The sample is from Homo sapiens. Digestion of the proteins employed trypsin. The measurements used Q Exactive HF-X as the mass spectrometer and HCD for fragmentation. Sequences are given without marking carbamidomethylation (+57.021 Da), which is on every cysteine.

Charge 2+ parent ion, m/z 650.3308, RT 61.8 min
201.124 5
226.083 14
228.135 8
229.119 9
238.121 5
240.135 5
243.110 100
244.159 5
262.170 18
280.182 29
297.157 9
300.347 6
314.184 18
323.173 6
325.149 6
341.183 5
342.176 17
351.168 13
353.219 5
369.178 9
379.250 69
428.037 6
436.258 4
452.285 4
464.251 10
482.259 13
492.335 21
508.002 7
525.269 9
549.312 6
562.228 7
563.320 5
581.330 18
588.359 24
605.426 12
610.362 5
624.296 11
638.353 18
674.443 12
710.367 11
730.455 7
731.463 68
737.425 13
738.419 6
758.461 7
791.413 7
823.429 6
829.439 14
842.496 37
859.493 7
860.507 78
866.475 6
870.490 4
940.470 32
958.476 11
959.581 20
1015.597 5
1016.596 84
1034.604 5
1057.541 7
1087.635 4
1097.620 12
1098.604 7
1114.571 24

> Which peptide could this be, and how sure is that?
- NAGVEGS(ph)LIVEK(+4) (prob. 0.99)

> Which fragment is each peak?
201.124 = int(VE-CO); 226.083 = b3-NH3; 228.135 = int(AGV); 229.119 = int(VE); 243.110 = b3; 262.170 = y2-H2O; 280.182 = y2; 314.184 = a4; 325.149 = b4-NH3; 342.176 = b4; 379.250 = y3; 492.335 = y4; 674.443 = y6-H3PO4; 731.463 = y7-H3PO4; 823.429 = b9-H3PO4; 829.439 = y7; 860.507 = y8-H3PO4; 940.470 = y8-H2O; 958.476 = y8; 959.581 = y9-H3PO4; 1016.596 = y10-H3PO4; 1057.541 = y9; 1087.635 = y11-H3PO4; 1114.571 = y10

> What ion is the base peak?
The annotation at m/z 243.110 is b3, which stands for the first 3 residues (NAG), charge 1+.

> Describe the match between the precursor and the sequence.
Theory gives m/z 650.3283; the error is then +3.8 ppm.

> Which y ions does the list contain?
y2, y3, y4, y7, y8, y9 and y10.

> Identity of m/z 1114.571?
You are looking at y10 at m/z 1114.571, which corresponds to the last 10 residues (GVEGSLIVEK), charge 1+.